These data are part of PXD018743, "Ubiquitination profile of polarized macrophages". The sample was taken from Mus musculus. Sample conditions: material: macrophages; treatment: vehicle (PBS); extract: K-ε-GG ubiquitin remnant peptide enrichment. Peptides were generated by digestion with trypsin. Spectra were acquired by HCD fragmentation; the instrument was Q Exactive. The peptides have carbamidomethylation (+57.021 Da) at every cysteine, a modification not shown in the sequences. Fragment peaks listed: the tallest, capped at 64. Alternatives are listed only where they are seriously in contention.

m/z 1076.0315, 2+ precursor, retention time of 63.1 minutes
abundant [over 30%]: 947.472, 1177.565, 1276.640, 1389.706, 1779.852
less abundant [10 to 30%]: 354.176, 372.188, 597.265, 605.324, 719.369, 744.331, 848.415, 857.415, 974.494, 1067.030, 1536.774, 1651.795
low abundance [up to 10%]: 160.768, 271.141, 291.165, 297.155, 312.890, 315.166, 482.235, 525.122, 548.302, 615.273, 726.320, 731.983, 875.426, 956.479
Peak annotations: 291.165 = y3+ | 548.302 = y6+ | 605.324 = y7+ | 719.369 = y8+ | 848.415 = y9+ | 947.472 = y10+ | 1177.565 = y12+ | 1276.640 = y13+ | 1389.706 = y14+ | 1536.774 = y15+ | 1651.795 = y16+ | 1779.852 = y18+ | 372.188 = b2+ | 615.273 = b5+ | 875.426 = b7+ | 974.494 = b8+ | 354.176 = b2-H2O+ | 482.235 = b4-H2O+ | 597.265 = b5-H2O+ | 744.331 = b6-H2O+ | 857.415 = b7-H2O+ | 956.479 = b8-H2O+ | 1067.030 = precursor-H2O++ | 315.166 = internal-GGSL
Hits:
1. EK[GG]GADFLVTEVENGGSLGSK: 0.99
Calculated monoisotopic mass: 2150.0491 Da
Precursor mass error: -0.3 ppm
Share of listed intensity explained: 92%
Cleavages seen: 12 of 19
Protein match: Pyruvate kinase PKM (Pkm, P52480)
Residues: 187-206
Neutral mass: 2150.048 Da